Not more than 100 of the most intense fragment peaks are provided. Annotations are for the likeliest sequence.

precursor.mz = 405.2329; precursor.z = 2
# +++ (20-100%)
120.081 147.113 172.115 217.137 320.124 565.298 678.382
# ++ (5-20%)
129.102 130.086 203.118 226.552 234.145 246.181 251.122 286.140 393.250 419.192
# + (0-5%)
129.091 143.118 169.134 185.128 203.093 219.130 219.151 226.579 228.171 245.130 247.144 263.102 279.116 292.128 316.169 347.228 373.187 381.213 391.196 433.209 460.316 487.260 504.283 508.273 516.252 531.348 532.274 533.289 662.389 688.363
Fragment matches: y1 147.113, y2 234.145, y3 347.228, y4 460.316, y5 531.348, y6 662.389, b2 279.116, y1-18 129.102, y1-17 130.086, a2 251.122, int(MAI) 316.169, imm(F) 120.081
Matches:
1. FMAIISK, 0.99
Modified residues: none
Monoisotopic mass: 808.4517 Da
Backbone bonds with an ion: 6 of 6
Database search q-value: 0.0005
Protein: Type II secretory pathway, component PulF (Ferpe_1670, H9UDY5)
Measured neutral mass: 808.451 Da
Probable co-eluting peptide: MIGDFVK [z=2] - b2 245.130, y2 246.181, y3 393.250, y4 508.273, y5 565.298, y6 678.382

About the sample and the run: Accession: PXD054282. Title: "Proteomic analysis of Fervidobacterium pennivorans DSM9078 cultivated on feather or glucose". Biological source: Fervidobacterium pennivorans DSM 9078. The sample: strain: DSM 9078; genome: CP003260. Enzymatic digestion was performed using trypsin. The data come from Orbitrap Exploris 480.